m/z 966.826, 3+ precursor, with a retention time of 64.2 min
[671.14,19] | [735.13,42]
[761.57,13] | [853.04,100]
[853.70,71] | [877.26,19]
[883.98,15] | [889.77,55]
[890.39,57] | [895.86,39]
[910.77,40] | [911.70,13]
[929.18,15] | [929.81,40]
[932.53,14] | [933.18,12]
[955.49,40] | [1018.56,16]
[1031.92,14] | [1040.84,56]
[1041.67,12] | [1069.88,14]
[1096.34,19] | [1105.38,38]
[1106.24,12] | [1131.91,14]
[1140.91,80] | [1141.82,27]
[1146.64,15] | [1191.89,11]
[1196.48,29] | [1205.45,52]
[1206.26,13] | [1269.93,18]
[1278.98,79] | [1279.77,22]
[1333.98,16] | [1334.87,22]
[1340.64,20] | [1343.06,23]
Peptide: ITQFEAEFLDHVKGHQQEMLTQIR (firm)
Elemental formula: C128H200N36O39S; Theoretical neutral mass: 2897.4494 Da; Matched intensity: 60%; Bonds covered: 15 of 23; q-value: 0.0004
Peak labels: 735.13 y12^2 | 761.57 y6 | 853.04 y14^2 or y21^3 | 877.26 b15^2 | 890.39 y7 | 895.86 y22^3 | 910.77 y15^2 | 929.18 y23^3 | 1018.56 y8 | 1040.84 y17^2 | 1069.88 b18^2 | 1105.38 y18^2 | 1140.91 y19^2 | 1146.64 y9 | 1191.89 b20^2 | 1205.45 y20^2 | 1278.98 y21^2 | 1340.64 y11 | 1343.06 y22^2

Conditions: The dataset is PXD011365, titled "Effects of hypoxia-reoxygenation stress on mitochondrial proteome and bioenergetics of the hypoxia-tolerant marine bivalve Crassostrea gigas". Origin (species): Magallana gigas. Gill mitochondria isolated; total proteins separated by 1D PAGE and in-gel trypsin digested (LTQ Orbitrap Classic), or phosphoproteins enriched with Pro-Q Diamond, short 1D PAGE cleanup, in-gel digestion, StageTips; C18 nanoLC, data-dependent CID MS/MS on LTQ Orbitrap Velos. Conditions of this sample: material: gill mitochondria. The proteins underwent trypsin digestion. Fragmentation: CID. Fragment tolerance: 0.5 m/z.